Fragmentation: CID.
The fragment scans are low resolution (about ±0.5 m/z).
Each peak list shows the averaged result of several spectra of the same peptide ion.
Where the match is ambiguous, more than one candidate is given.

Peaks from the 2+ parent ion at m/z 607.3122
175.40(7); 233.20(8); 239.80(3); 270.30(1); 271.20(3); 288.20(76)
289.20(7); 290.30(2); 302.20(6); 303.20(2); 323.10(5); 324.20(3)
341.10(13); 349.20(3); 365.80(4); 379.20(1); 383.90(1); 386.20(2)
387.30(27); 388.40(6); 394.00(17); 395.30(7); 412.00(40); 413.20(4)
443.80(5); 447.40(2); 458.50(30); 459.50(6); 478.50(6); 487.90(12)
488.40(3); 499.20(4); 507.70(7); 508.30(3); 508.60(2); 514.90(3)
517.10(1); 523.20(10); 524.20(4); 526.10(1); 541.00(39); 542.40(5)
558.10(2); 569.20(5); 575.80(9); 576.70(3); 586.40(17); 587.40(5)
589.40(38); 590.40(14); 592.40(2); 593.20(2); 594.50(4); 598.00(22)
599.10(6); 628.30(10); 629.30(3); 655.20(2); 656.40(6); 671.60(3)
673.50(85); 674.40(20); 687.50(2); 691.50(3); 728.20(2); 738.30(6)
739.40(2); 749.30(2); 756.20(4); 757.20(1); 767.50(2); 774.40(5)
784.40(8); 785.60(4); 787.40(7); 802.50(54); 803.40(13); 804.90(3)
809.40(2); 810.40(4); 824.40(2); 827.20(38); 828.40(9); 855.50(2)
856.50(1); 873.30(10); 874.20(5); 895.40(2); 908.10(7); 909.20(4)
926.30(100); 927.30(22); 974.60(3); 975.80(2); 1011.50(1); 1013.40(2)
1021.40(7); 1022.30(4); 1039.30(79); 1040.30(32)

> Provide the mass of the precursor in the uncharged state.
1212.610 Da. Working: subtract the proton mass 1.00728 from the m/z, then multiply by 2.

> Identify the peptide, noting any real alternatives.
  Q(pyro)QTAESQAVIR (high, 99%)

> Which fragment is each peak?
271.20 y2-NH3+
288.20 y2+
323.10 b3-H2O+
341.10 b3+
387.30 y3+
388.40 y3+ 13C
394.00 b4-H2O+
412.00 b4+
458.50 y4+
459.50 y4+ 13C
487.90 y9++
523.20 b5-H2O+
541.00 b5+
586.40 y5+
587.40 y5+ 13C
628.30 b6+
629.30 b6+ 13C
656.40 y6-NH3+
673.50 y6+
674.40 y6+ 13C
738.30 b7-H2O+
756.20 b7+
757.20 b7+ 13C
784.40 y7-H2O+
785.60 y7-H2O+ 13C
802.50 y7+
803.40 y7+ 13C
809.40 b8-H2O+
810.40 b8-NH3+
827.20 b8+
873.30 y8+
874.20 y8+ 13C
926.30 b9+
927.30 b9+ 13C
974.60 y9+
1021.40 b10-H2O+
1022.30 b10-H2O+ 13C
1039.30 b10+
1040.30 b10+ 13C

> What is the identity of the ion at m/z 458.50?
What appears at m/z 458.50 is y4+, namely the last 4 residues (AVIR), charge 1+.

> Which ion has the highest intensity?
The ion b9+ gives the peak at m/z 926.30; it corresponds to the first 9 residues (QQTAESQAV), charge 1+.

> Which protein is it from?
D-ribose pyranase (rbsD, P04982), residues 111 to 121.

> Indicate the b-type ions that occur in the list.
b3, b4, b5, b6, b7, b8, b9 and b10.